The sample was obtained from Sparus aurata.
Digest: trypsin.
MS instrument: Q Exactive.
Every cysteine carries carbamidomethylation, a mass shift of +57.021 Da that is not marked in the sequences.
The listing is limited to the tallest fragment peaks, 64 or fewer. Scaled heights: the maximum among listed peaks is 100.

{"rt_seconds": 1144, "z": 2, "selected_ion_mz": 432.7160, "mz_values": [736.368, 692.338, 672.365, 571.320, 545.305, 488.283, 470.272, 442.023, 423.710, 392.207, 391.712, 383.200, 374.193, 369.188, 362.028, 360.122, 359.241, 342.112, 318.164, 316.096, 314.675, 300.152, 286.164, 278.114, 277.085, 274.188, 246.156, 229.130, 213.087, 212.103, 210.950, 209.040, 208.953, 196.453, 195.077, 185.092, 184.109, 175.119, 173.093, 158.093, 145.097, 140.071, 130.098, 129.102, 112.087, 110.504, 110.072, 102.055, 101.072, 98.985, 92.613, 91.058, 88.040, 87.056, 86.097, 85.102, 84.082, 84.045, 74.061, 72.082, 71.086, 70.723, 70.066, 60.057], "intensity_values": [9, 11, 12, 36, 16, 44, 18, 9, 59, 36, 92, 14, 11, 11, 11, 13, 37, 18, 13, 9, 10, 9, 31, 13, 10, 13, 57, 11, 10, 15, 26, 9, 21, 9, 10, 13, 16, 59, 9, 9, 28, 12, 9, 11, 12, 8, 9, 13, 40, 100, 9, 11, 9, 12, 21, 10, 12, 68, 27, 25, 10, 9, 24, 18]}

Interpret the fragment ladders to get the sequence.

The precursor at m/z 432.7160, charge 2+, has a neutral mass of 863.417 Da.

y-ion series, C-terminus onward, starting at 19.018 (water plus a proton):
y1 175.119: +156.101 = R
y2 246.156: +71.037 = A
y3 359.241: +113.085 = L/I
y4 488.283: +129.042 = E
y6 736.368: +248.085 = tentatively M(+15.99) + T, order unknown
From the last y ion to the whole peptide (MH+): 128.06 = Q

What the steps support is Q[248.085]ELAR; they leave the rest open. Any L could be I.

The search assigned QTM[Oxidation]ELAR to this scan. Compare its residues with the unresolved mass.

248.085: TM[Oxidation], 248.083 by calculation
Calculated mass 863.417 Da; observed 863.417 Da.

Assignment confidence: 99%
Fragment annotation:
immonium T 74.061
immonium E-H2O 84.045
immonium L/I 86.097
a1 101.072
immonium E 102.055
immonium R-NH3 112.087
y1-NH3 158.093
y1 175.119
b2-H2O 212.103
b2-NH3 213.087
y2-NH3 229.130
y2 246.156
y5-CH4SO^2+ 286.164
y5^2+ 318.164
y3 359.241
b3-NH3 360.122
precursor-H2O^2+ 423.710
y4-H2O 470.272
y4 488.283
y5-CH4SO 571.320
y6-CH4SO 672.365
y6 736.368